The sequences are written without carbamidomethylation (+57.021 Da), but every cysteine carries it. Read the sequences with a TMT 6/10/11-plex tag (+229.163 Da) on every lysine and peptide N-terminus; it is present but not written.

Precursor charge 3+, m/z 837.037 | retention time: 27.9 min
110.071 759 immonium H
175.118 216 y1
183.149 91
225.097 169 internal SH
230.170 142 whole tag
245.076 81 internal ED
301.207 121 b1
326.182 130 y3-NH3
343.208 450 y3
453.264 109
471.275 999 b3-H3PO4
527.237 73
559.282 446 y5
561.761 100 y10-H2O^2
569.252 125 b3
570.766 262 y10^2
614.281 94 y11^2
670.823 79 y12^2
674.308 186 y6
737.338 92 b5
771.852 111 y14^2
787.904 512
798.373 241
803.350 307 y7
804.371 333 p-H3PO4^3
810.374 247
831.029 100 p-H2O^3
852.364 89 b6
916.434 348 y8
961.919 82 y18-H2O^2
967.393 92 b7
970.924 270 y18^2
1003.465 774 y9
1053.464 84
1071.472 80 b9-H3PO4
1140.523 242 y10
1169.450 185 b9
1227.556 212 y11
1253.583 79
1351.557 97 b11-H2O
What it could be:
* AST(ph)PADDSDLSHSIEDSEPAR: fair, 75%
* AS(ph)TPADDSDLSHSIEDSEPAR: speculative, 25%
Same sequence; the site is what is uncertain.
Species: Danio rerio | Neutral mass: 2508.089 Da

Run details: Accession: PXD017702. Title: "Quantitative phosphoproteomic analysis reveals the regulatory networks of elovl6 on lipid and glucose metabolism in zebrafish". The sample comes from Danio rerio. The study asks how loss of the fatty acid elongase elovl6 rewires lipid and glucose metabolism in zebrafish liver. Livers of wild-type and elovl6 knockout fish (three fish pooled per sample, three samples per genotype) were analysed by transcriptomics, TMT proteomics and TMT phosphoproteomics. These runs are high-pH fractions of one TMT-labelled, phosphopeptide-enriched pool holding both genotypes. Experimental condition: material: liver; extract: IMAC phosphopeptide enrichment; tmt mix: wild type and elovl6 knockout livers. Protease used: trypsin. The instrument in this experiment was Q Exactive Plus; ions were fragmented by HCD.